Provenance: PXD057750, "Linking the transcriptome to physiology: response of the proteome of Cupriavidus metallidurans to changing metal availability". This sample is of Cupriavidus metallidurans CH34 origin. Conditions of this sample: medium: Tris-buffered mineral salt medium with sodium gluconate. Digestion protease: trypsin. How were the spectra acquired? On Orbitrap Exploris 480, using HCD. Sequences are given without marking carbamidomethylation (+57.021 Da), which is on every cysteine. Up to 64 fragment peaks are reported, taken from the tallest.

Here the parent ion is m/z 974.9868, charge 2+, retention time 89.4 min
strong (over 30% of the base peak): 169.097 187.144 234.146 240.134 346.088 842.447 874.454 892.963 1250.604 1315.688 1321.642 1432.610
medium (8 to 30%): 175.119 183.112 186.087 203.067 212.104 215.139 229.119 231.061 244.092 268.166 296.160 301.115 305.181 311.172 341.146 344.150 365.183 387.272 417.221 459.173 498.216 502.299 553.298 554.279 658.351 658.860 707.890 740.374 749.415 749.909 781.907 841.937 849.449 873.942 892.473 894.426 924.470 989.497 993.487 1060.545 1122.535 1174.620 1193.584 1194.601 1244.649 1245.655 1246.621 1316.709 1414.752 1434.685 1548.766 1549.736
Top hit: TLGENIAGAEVYNDDVIR - 99%
PTMs: none
Formula: C83H133N23O31
Calculated mass: 1947.9538 Da
Precursor error: +2.7 ppm
Backbone bonds with an ion: 12 of 17
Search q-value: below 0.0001
Source protein: Dihydroxy-acid dehydratase (Rmet_5271, Q1LCJ6)
Protein's organism: Cupriavidus metallidurans
Assignments: 175.119 is y_1+, 187.144 is a_2+, 215.139 is b_2+, 301.115 is GEN internal, 387.272 is y_3+, 498.216 is b_5-NH3+, 502.299 is y_4+, 894.426 is y_7+, 924.470 is y_17++, 993.487 is y_8+, 1122.535 is y_9+, 1193.584 is y_10+, 1250.604 is y_11+, 1321.642 is y_12+, 1548.766 is y_14+